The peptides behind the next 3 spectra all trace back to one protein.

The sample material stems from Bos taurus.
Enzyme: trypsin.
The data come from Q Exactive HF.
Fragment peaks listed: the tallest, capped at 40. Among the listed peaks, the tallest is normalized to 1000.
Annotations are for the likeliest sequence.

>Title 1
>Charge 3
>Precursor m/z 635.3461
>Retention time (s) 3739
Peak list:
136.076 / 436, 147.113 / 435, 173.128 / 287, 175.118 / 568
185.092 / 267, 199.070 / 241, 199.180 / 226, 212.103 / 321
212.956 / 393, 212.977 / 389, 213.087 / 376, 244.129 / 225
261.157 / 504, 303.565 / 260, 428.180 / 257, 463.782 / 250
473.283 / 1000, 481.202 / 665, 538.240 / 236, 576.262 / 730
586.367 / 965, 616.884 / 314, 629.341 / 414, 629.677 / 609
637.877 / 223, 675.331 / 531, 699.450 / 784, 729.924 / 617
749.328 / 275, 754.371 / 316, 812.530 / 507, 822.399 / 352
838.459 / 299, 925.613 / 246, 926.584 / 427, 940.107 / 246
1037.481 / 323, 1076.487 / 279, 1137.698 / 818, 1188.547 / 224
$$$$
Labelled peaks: [(175.118, "y1"), (473.283, "y4"), (586.367, "y5"), (699.450, "y6"), (812.530, "y7"), (925.613, "y8"), (1137.698, "y10"), (637.877, "y11 2+"), (729.924, "y13 2+"), (212.103, "b2-H2O"), (213.087, "b2-NH3"), (428.180, "b4-H2O"), (749.328, "b7-H2O"), (481.202, "b9-H2O 2+"), (538.240, "b10-NH3 2+"), (1188.547, "b11-NH3"), (629.341, "precursor-H2O 3+"), (629.677, "precursor-NH3 3+"), (185.092, "PS internal")]
Proposed peptides:
#1 QTSEPSHPDIILIAINR | 0.99
Likely also present: MPHQLFIGGTFVDAEGGK/3 at m/z 635.32, with y1 147.113, y3 261.157, y6 576.262, y7 675.331, b6 754.371, y8 822.399, y11 1037.481

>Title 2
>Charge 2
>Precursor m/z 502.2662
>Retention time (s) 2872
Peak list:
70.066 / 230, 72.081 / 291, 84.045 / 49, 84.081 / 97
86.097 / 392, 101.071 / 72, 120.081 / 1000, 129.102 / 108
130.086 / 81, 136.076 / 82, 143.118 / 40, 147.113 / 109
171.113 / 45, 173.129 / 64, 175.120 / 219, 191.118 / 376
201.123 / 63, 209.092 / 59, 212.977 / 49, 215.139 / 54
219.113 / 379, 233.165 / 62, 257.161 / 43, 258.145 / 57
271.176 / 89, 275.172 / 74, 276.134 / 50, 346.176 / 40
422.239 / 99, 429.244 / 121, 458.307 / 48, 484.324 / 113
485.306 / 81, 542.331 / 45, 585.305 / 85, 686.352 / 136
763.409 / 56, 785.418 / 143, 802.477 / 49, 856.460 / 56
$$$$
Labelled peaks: [(147.113, "y1"), (275.172, "y2"), (422.239, "y3"), (585.305, "y4"), (686.352, "y5"), (785.418, "y6"), (856.460, "y7"), (219.113, "b2"), (129.102, "y1-H2O"), (130.086, "y1-NH3"), (257.161, "y2-H2O"), (258.145, "y2-NH3"), (191.118, "a2"), (143.118, "AV-CO internal"), (171.113, "AV internal"), (173.129, "VT-CO internal"), (201.123, "VT internal"), (276.134, "FQ internal"), (72.081, "imm. V"), (84.045, "imm. Q-NH3"), (84.081, "imm. K-NH3"), (101.071, "imm. Q"), (120.081, "imm. F"), (136.076, "imm. Y")]
Proposed peptides:
#1 FAVTYFQK | 0.99

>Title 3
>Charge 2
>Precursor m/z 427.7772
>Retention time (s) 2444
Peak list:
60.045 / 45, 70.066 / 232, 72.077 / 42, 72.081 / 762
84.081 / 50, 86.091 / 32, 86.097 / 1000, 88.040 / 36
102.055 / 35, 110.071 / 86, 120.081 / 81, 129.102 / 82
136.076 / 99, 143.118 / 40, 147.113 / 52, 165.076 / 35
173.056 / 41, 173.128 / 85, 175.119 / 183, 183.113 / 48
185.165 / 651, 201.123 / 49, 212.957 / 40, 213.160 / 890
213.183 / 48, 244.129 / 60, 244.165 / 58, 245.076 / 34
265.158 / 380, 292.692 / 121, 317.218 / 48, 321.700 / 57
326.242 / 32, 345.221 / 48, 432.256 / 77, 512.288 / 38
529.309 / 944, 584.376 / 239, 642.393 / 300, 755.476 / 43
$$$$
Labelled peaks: [(175.119, "y1"), (345.221, "y3"), (432.256, "y4"), (529.309, "y5"), (265.158, "y5 2+"), (642.393, "y6"), (321.700, "y6 2+"), (755.476, "y7"), (213.160, "b2"), (326.242, "b3"), (512.288, "y5-NH3"), (185.165, "a2"), (60.045, "imm. S"), (70.066, "imm. P"), (72.081, "imm. V"), (86.097, "imm. L/I")]
Proposed peptides:
#1 VLLPSAVR | 0.99

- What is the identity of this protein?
  Unconventional myosin-VIIb (MYO7B, A0AAA9T0J5).